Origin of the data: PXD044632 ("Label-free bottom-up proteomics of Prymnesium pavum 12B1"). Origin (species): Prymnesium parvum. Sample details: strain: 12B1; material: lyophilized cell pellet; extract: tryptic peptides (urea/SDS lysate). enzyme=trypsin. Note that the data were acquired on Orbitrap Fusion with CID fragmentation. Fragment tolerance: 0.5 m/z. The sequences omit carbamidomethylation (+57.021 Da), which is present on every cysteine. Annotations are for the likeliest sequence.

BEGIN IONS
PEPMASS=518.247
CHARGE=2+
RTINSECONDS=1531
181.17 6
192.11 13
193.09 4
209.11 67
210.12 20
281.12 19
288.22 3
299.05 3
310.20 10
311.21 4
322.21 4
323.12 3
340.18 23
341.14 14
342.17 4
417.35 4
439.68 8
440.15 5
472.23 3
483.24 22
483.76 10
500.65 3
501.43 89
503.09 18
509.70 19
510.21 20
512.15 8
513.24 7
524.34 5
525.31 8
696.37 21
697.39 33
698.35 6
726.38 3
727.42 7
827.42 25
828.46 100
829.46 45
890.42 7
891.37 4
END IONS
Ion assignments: y2 310.20, y4 524.34, y6 696.37, y7 827.42, b2 209.11, b3 340.18, b5 512.15, b7 726.38, b2-NH3 192.11, b3-H2O 322.21, a2 181.17, p-NH3^2 510.21
Match: AHMGDTIYK, probability 0.99
Mods: none; Theoretical neutral mass: 1034.4855 Da; Explained intensity: 30%; Bonds covered: 4 of 8; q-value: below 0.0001